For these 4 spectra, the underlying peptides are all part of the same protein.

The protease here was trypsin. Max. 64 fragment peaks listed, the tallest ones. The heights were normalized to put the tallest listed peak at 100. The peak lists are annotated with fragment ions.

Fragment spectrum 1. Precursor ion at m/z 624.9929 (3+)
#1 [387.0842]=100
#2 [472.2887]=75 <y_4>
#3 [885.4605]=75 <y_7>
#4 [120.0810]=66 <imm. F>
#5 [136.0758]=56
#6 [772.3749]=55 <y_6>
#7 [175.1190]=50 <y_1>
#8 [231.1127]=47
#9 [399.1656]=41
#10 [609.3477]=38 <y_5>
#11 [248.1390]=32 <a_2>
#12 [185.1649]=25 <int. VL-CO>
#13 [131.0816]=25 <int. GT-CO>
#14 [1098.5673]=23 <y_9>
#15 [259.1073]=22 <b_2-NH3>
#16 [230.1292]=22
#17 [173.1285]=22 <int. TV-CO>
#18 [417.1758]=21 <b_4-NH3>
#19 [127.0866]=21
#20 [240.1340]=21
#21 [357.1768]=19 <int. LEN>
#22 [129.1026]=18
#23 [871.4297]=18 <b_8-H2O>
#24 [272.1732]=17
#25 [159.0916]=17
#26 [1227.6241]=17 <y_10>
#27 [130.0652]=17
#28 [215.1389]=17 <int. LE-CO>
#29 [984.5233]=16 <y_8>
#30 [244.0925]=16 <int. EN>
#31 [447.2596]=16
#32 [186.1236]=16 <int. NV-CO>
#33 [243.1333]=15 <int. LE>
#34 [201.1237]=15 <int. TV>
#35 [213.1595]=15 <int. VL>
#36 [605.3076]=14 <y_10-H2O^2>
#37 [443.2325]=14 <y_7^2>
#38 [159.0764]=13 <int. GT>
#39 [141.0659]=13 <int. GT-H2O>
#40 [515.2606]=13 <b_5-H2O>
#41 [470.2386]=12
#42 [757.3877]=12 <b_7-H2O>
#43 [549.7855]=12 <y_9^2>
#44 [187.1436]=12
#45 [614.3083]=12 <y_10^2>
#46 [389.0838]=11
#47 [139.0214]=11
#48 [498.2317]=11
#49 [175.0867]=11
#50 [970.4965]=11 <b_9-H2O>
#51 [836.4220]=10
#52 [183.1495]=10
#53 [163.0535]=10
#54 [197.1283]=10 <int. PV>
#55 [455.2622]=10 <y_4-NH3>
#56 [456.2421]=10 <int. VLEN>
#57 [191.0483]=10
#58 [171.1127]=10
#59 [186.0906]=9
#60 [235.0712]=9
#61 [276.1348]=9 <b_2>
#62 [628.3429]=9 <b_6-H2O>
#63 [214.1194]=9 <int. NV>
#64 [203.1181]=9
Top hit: QFGTVLENVIM(diox)HPVTR
ID confidence: 90%
Not ruled out: nothing close

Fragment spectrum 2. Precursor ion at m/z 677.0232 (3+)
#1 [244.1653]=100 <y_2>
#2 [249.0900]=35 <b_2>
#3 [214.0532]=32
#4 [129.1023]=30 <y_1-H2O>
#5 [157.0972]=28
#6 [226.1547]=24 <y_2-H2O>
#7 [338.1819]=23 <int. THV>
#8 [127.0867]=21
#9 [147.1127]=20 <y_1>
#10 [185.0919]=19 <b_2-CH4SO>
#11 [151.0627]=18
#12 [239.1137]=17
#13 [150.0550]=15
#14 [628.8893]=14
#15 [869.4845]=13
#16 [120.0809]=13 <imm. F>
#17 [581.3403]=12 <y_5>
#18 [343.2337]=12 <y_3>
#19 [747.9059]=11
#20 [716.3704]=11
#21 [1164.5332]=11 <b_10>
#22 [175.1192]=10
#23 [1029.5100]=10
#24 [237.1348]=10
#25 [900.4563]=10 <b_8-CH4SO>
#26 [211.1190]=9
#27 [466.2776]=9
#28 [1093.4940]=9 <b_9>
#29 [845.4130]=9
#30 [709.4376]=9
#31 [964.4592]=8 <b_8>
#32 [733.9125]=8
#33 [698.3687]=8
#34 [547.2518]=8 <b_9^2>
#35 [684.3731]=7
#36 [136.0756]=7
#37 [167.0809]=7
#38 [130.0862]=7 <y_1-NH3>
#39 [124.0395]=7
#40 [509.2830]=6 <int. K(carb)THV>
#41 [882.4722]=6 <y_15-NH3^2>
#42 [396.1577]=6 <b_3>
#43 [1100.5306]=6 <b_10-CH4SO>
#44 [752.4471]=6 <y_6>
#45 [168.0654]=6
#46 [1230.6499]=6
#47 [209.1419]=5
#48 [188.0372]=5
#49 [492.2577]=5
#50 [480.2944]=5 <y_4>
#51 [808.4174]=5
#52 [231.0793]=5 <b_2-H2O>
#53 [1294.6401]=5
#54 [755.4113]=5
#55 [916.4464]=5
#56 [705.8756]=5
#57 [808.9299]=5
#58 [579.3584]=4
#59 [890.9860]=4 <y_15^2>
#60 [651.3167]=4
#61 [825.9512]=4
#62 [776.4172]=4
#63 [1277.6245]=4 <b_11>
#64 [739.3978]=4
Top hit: TM(ox)FVRPTDEALK(carb)THVPK
ID confidence: 90%
Not ruled out: nothing close

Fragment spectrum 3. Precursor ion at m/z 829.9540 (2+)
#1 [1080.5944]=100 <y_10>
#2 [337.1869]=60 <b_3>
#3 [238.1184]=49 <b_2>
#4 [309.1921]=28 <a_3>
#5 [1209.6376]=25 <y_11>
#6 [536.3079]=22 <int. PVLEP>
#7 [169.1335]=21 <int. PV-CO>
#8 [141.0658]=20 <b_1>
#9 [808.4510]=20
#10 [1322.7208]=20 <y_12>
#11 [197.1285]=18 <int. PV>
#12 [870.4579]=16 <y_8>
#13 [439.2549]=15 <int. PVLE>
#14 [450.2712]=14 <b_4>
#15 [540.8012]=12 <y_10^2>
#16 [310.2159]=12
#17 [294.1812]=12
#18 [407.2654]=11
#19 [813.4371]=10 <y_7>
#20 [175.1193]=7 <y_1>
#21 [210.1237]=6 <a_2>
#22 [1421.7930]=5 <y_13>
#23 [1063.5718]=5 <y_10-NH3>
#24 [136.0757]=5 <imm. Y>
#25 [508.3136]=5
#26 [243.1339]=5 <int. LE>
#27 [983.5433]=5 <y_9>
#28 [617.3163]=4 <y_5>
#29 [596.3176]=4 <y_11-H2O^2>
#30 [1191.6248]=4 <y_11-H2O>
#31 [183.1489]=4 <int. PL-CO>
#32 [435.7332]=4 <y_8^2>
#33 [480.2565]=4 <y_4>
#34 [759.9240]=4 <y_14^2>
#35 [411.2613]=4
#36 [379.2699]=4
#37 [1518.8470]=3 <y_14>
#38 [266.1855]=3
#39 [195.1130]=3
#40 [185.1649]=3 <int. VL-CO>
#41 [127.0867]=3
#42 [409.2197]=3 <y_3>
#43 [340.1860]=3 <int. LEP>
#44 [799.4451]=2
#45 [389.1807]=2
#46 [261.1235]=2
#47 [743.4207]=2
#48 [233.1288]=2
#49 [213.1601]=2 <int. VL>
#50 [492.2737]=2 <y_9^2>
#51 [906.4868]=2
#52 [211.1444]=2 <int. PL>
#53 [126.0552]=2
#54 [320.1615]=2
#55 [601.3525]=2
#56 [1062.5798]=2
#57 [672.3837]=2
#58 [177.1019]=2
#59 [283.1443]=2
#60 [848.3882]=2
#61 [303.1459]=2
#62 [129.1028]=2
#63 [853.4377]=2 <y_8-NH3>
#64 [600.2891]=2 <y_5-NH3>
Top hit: (carb)-PPVLEPLGPVHAAYR
ID confidence: 90%
Not ruled out: nothing close

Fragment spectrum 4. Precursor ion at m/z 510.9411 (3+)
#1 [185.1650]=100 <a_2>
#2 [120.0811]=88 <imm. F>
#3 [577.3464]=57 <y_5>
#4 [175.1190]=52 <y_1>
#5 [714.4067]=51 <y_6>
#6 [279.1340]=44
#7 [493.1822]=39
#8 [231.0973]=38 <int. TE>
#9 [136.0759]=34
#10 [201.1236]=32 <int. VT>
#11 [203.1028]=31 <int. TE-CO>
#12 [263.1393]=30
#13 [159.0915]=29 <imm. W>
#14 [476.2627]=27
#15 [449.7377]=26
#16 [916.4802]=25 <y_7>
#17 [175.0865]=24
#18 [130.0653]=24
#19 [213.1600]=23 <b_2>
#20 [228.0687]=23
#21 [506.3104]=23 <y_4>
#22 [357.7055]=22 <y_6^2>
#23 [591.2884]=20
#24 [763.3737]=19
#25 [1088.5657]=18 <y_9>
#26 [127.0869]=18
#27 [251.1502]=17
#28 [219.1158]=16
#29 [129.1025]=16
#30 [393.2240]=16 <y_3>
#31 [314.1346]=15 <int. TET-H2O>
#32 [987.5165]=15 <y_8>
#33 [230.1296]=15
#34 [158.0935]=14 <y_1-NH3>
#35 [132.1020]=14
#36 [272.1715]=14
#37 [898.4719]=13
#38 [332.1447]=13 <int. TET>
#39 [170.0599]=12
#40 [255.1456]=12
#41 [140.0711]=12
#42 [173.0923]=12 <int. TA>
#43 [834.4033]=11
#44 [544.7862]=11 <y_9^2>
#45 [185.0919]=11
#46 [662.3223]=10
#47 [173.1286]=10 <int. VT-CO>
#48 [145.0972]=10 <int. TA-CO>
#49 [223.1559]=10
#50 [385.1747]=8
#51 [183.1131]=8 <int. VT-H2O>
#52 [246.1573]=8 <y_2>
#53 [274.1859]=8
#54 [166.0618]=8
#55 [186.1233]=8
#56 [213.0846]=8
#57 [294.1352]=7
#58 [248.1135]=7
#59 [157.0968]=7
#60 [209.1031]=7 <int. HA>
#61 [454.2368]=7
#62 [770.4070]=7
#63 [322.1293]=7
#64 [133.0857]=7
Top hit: IVTETAW(ox)HALFAR
ID confidence: 90%
Not ruled out: nothing close

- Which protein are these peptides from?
  phosphoenolpyruvate carboxykinase (ATP) (PTSG_03233, F2U4L5, Salpingoeca rosetta).

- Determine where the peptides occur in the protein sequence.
  PPVLEPLGPVHAAYR (2-16), IVTETAWHALFAR (155-167), TMFVRPTDEALKTHVPK (168-184), QFGTVLENVIMHPVTR (323-338).

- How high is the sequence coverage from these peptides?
  61 of 561 residues covered (11%).